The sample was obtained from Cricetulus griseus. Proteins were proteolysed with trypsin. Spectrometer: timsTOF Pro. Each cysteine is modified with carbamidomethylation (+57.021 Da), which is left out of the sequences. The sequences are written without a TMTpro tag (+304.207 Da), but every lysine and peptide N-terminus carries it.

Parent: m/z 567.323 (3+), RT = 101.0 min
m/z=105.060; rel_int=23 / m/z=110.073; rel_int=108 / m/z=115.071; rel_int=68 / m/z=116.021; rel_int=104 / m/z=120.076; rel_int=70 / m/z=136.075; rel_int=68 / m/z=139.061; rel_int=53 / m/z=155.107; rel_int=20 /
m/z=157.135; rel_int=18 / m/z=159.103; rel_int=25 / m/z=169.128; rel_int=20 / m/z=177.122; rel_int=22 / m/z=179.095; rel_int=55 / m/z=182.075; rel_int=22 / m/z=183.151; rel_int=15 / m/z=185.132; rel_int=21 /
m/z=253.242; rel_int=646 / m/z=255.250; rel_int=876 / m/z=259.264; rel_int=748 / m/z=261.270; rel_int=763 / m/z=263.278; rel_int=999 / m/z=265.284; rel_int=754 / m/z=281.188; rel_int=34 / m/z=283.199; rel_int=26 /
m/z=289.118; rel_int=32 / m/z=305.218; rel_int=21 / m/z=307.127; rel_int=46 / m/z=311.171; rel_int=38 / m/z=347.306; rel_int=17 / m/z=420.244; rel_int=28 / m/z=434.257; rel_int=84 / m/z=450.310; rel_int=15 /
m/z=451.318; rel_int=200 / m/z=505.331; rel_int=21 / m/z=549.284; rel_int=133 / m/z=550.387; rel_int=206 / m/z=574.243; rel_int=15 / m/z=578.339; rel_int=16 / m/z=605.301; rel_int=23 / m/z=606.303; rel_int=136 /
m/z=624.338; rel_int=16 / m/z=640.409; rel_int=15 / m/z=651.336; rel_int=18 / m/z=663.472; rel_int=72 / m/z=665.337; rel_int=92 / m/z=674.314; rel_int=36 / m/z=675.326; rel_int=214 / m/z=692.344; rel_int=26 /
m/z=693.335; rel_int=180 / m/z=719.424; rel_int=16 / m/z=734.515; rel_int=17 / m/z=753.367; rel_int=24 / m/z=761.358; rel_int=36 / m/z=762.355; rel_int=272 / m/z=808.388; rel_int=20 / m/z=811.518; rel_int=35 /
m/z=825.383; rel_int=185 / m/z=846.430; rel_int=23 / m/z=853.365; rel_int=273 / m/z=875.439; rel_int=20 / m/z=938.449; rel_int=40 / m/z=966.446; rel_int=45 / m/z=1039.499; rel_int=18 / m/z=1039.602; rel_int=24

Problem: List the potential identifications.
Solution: EDGSCLALVK (99%)

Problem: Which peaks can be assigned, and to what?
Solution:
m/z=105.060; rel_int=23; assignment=? / m/z=110.073; rel_int=108; assignment=? / m/z=115.071; rel_int=68; assignment=? / m/z=116.021; rel_int=104; assignment=? / m/z=120.076; rel_int=70; assignment=? / m/z=136.075; rel_int=68; assignment=? / m/z=139.061; rel_int=53; assignment=? / m/z=155.107; rel_int=20; assignment=? /
m/z=157.135; rel_int=18; assignment=? / m/z=159.103; rel_int=25; assignment=? / m/z=169.128; rel_int=20; assignment=? / m/z=177.122; rel_int=22; assignment=? / m/z=179.095; rel_int=55; assignment=? / m/z=182.075; rel_int=22; assignment=? / m/z=183.151; rel_int=15; assignment=? / m/z=185.132; rel_int=21; assignment=? /
m/z=253.242; rel_int=646; assignment=? / m/z=255.250; rel_int=876; assignment=? / m/z=259.264; rel_int=748; assignment=? / m/z=261.270; rel_int=763; assignment=? / m/z=263.278; rel_int=999; assignment=? / m/z=265.284; rel_int=754; assignment=? / m/z=281.188; rel_int=34; assignment=? / m/z=283.199; rel_int=26; assignment=? /
m/z=289.118; rel_int=32; assignment=? / m/z=305.218; rel_int=21; assignment=? / m/z=307.127; rel_int=46; assignment=? / m/z=311.171; rel_int=38; assignment=? / m/z=347.306; rel_int=17; assignment=? / m/z=420.244; rel_int=28; assignment=? / m/z=434.257; rel_int=84; assignment=b_1+ / m/z=450.310; rel_int=15; assignment=? /
m/z=451.318; rel_int=200; assignment=y_1+ / m/z=505.331; rel_int=21; assignment=? / m/z=549.284; rel_int=133; assignment=b_2+ / m/z=550.387; rel_int=206; assignment=y_2+ / m/z=574.243; rel_int=15; assignment=? / m/z=578.339; rel_int=16; assignment=? / m/z=605.301; rel_int=23; assignment=? / m/z=606.303; rel_int=136; assignment=b_3+ /
m/z=624.338; rel_int=16; assignment=? / m/z=640.409; rel_int=15; assignment=? / m/z=651.336; rel_int=18; assignment=? / m/z=663.472; rel_int=72; assignment=y_3+ / m/z=665.337; rel_int=92; assignment=a_4+ / m/z=674.314; rel_int=36; assignment=? / m/z=675.326; rel_int=214; assignment=b_4-H2O+ / m/z=692.344; rel_int=26; assignment=? /
m/z=693.335; rel_int=180; assignment=b_4+ / m/z=719.424; rel_int=16; assignment=? / m/z=734.515; rel_int=17; assignment=y_4+ / m/z=753.367; rel_int=24; assignment=? / m/z=761.358; rel_int=36; assignment=? / m/z=762.355; rel_int=272; assignment=? / m/z=808.388; rel_int=20; assignment=? / m/z=811.518; rel_int=35; assignment=? /
m/z=825.383; rel_int=185; assignment=? / m/z=846.430; rel_int=23; assignment=? / m/z=853.365; rel_int=273; assignment=b_5+ / m/z=875.439; rel_int=20; assignment=? / m/z=938.449; rel_int=40; assignment=a_6+ / m/z=966.446; rel_int=45; assignment=b_6+ / m/z=1039.499; rel_int=18; assignment=? / m/z=1039.602; rel_int=24; assignment=?

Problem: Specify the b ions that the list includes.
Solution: b1, b2, b3, b4, b5 and b6.

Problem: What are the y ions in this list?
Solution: y1, y2, y3 and y4.

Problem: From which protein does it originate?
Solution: E3 ubiquitin-protein ligase UBR4 isoform X2 (Ubr4, A0A9J7FF48), residues 1720 to 1729; number of other genes with the same peptide: 1.